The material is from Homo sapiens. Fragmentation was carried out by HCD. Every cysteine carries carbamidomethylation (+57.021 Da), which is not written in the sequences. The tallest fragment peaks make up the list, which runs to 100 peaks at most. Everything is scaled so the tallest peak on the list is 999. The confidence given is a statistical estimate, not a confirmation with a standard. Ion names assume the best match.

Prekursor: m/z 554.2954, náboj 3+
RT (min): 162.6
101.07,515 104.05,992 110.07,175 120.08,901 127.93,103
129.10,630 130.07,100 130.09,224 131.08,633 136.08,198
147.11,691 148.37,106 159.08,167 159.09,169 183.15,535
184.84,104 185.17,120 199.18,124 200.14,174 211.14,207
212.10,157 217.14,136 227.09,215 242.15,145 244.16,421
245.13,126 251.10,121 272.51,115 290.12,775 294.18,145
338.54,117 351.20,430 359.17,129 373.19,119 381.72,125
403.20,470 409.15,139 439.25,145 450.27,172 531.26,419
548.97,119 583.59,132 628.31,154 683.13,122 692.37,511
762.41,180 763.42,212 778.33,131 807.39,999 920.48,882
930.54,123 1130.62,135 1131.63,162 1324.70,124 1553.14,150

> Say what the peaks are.
147.11: y1; 294.18: y2; 351.20: y3; 450.27: y4; 692.37: y6; 807.39: y7; 920.48: y8; 1130.62: y10; 159.08: b2; 290.12: b3; 403.20: b4; 531.26: b5; 628.31: b6; 129.10: y1-H2O; 130.09: y1-NH3; 131.08: a2; 183.15: internal PL-CO; 211.14: internal PL; 217.14: internal ML-CO; 242.15: internal LQ; 245.13: internal ML; 373.19: internal MLQ; 439.25: internal PLLD; 101.07: imm. Q; 104.05: imm. M; 120.08: imm. F; 1131.63: y10 M+1

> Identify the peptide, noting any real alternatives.
SAMLQPLLDNQVGFK
Match confidence: 0.99

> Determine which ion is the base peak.
m/z 807.39 = y7; the last 7 residues (DNQVGFK), charge 1+.

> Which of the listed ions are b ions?
b2, b3, b4, b5 and b6.